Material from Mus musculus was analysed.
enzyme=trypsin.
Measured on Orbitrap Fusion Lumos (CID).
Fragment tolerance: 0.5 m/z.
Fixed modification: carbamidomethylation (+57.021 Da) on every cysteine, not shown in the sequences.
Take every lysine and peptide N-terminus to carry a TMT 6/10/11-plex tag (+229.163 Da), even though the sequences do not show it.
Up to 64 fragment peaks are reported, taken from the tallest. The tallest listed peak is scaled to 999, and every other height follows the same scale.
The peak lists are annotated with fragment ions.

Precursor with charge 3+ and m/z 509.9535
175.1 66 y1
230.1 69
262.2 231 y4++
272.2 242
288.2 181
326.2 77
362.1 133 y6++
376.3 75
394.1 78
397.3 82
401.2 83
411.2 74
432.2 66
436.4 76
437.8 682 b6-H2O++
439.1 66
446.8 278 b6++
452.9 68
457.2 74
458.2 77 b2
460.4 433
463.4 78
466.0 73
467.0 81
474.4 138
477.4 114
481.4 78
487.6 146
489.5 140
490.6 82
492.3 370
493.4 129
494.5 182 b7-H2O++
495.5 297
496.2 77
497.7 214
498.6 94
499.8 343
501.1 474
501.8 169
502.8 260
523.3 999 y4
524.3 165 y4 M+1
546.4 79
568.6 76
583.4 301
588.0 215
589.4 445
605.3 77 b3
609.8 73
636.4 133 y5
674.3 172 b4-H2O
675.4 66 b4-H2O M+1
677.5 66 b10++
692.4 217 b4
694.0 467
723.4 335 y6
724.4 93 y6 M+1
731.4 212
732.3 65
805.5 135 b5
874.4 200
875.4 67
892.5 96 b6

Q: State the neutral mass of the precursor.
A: A neutral mass of 1526.839 Da follows from (m/z − 1.00728) × 3.

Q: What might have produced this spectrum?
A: VEFSISLPNHR
Confidence: 99%

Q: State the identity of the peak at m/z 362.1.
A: The signal at m/z 362.1 is annotated y6++: the last 6 residues (SLPNHR), charge 2+.

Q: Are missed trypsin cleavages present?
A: Zero missed sites.

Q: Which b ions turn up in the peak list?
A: b2, b3, b4, b5, b6 and b10.